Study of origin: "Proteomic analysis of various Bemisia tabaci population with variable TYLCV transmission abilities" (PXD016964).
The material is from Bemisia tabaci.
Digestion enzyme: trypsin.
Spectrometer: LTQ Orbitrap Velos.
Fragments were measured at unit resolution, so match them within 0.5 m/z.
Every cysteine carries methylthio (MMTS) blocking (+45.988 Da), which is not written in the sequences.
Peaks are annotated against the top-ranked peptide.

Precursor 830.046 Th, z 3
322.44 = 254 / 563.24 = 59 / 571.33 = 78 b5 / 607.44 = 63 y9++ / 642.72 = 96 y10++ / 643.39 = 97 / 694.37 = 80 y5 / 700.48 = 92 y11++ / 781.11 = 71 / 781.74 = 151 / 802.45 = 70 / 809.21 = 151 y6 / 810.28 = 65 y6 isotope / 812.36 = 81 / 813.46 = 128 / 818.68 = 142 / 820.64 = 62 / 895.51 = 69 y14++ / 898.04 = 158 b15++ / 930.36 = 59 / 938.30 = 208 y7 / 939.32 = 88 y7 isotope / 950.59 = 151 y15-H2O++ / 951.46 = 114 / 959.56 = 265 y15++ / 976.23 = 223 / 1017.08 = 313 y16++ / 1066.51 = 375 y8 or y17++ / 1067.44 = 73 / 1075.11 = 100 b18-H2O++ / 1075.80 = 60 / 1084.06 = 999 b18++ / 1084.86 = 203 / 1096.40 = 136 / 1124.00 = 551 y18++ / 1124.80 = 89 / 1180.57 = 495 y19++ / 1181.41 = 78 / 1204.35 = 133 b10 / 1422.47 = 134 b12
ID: KIDVDQFNEDAFKEDEQDFR - 0.99
Modified residues: none
Matched intensity: 68%
Cleavages seen: 13 of 19
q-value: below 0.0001
Source protein: Actin-related protein 2/3 complex subunit 5 (BEMITA_LOCUS8162, A0A9P0AFC0)
Organism: Bemisia tabaci
Precursor neutral mass: 2487.116 Da